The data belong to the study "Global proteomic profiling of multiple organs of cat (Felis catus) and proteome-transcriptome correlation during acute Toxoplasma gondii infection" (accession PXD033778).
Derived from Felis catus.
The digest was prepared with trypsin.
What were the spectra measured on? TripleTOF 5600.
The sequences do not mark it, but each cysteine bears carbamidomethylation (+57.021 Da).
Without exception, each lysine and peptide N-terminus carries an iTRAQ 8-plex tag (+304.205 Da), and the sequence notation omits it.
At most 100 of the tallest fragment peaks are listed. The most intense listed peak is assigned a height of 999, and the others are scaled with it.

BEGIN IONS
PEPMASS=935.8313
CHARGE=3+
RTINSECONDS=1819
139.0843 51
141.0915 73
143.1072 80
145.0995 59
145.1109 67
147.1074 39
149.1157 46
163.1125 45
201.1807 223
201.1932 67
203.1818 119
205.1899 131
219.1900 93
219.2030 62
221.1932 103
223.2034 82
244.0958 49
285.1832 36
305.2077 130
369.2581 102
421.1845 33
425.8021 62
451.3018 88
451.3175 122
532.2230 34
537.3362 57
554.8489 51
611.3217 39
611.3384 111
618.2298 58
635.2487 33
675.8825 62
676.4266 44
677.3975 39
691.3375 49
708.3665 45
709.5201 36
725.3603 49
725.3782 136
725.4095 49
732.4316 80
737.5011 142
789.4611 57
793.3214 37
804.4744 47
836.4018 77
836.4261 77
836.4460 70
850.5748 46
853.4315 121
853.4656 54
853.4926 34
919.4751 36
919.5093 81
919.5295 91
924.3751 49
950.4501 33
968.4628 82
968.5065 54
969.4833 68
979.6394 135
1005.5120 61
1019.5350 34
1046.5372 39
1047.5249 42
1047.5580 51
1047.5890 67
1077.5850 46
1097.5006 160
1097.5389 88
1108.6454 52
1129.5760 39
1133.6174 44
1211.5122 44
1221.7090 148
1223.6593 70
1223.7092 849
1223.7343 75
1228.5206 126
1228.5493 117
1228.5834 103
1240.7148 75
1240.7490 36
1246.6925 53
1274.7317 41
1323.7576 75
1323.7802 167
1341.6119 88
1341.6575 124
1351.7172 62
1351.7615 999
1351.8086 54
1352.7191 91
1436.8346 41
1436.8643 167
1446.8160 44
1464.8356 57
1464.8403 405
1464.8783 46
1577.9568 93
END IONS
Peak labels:
| m/z | ion |
|---|---|
| 369.2581 | b1++ |
| 425.8021 | b2++ |
| 451.3175 | y1 |
| 554.8489 | b4++ |
| 611.3384 | y2 |
| 708.3665 | y3-NH3 |
| 709.5201 | a1 |
| 725.3782 | y3 |
| 737.5011 | b1 |
| 789.4611 | b8++ |
| 836.4261 | y4-NH3 |
| 853.4656 | y4 |
| 919.5093 | b10++ |
| 950.4501 | y5-H2O |
| 968.4628 | y5 |
| 968.5065 | b11-NH3++ |
| 979.6394 | b3 |
| 1097.5389 | y6 |
| 1211.5122 | y7-NH3 |
| 1223.7092 | b5 |
| 1228.5493 | y7 |
| 1341.6575 | y8 |
| 1351.7615 | b6 |
| 1446.8160 | b7-H2O |
| 1464.8403 | b7 |
| 1577.9568 | b8 |
Proposed peptide: KLEEDQIIMEDQNCK
Chance of being right: 99%
PTMs: only the fixed ones
Error: -3.4 ppm
Explained intensity: 45%
Bonds covered: 14 of 14
Neutral mass: 2804.472 Da
Order not shown by the fragments: none